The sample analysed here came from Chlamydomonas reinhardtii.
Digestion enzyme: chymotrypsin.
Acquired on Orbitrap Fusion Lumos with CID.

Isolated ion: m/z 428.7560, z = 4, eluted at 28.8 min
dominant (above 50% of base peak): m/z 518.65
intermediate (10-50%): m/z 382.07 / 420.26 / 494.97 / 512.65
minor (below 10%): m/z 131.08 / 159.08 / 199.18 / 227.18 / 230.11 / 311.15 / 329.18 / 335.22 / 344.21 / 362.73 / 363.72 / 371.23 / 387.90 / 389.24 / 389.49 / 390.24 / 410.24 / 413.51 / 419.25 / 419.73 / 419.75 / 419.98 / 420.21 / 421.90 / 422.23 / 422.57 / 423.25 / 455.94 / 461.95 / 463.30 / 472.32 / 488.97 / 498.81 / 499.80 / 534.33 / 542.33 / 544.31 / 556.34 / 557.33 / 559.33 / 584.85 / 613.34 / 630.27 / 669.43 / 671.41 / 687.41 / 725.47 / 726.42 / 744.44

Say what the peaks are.
463.30 = y8^2 | 498.81 = y9^2 +A | 534.33 = y10^2 +A | 584.85 = y11^2 +T | 390.24 = y11^3 | 461.95 = y13^3 +SK | 494.97 = y14^3 +V | 518.65 = y15^3 +A | 389.24 = y15^4 | 542.33 = y16^3 +A | 159.08 = b2 +SA | 230.11 = b3 +A | 329.18 = b4 +V | 544.31 = b6 +SK | 131.08 = a2 | 389.49 = y15^4 isotope

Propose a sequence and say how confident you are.
SAAVSKTAAAPIERVKL
Probability correct: 99%